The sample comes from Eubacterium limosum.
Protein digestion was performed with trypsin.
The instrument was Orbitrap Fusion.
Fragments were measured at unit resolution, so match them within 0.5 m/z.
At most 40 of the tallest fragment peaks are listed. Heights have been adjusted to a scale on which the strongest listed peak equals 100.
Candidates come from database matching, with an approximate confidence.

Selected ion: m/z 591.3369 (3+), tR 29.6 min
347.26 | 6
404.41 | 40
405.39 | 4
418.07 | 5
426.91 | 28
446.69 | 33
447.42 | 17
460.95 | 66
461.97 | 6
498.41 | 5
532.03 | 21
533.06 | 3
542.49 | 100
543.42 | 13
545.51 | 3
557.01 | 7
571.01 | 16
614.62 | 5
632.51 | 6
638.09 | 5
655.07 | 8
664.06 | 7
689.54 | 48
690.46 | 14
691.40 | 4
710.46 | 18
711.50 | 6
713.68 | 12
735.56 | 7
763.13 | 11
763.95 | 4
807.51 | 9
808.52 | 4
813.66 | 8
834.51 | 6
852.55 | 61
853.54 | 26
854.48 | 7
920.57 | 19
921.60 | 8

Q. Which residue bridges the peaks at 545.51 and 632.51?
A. The gap comes to 87.00. The residue that fits is serine (S), residue mass 87.03.

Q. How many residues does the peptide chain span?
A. 16 residues.

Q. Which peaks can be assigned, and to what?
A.
* 347.26 = y(3)
* 545.51 = y(5)
* 632.51 = y(6)
* 689.54 = y(7)
* 852.55 = y(8)
* 426.91 = y(8)(2+)
* 532.03 = y(10)(2+)
* 638.09 = y(12)(2+)
* 498.41 = b(4)
* 710.46 = b(6)
* 807.51 = b(7)
* 404.41 = b(7)(2+)
* 920.57 = b(8)
* 460.95 = b(8)(2+)
* 542.49 = b(9)(2+)
* 571.01 = b(10)(2+)
* 664.06 = b(12)(2+)
* 713.68 = b(13)(2+)
* 763.13 = b(14)(2+)
* 813.66 = b(15)(2+)
* 834.51 = y(8)-H2O
* 655.07 = b(12)-H2O(2+)
* 690.46 = y(7) M+1
* 711.50 = b(6) M+1
* 853.54 = y(8) M+1
* 921.60 = b(8) M+1

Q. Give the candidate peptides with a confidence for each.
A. REVLPDPIYGSVVVTK 0.99

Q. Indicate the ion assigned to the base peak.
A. m/z 542.49 represents b(9)(2+), namely the first 9 residues (REVLPDPIY), charge 2+.

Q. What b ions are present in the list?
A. b4, b6, b7, b8, b9, b10, b12, b13, b14 and b15.